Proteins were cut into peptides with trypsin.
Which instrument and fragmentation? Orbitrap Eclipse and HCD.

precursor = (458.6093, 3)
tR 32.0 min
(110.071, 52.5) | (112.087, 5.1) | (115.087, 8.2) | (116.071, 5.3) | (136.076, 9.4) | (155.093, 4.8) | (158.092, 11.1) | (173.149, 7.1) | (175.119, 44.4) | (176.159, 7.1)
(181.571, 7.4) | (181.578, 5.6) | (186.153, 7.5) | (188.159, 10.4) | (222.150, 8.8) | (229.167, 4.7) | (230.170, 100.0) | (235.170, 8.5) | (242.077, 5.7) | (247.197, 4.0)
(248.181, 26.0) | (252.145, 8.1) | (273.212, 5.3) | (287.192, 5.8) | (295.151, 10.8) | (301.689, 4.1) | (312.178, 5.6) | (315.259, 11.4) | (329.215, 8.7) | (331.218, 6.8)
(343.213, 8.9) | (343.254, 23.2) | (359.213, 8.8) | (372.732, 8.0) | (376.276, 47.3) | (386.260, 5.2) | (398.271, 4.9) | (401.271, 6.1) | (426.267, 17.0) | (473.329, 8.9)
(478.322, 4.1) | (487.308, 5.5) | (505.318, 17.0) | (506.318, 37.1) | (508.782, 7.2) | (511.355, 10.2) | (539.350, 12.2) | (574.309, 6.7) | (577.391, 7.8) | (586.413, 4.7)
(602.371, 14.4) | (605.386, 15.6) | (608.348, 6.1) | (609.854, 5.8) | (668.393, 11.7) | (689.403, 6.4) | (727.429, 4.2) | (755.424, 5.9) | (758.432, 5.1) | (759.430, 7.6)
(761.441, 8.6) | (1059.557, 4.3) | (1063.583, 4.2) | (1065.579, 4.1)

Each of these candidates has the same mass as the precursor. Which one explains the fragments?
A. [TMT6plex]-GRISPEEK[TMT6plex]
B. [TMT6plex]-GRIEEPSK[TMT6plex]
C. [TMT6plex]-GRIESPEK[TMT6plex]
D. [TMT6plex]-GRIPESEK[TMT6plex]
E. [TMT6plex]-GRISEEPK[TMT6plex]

Answer: C
Counting the matched b and y ions gives 4 for A, 5 for B, 8 for C, 4 for D and 6 for E.

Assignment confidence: 99%
What each peak is:
230.17 → tag ion
376.28 → y1
505.32 → y2
426.27 → b2-17
602.37 → y3
539.35 → b3-17
668.39 → b4-17
343.21 → b4(2+)
222.15 → b2(2+)
689.40 → y4
755.42 → b5-17
287.19 → b1
487.31 → y2-18
112.09 → imm(R-17)
301.69 → y3(2+)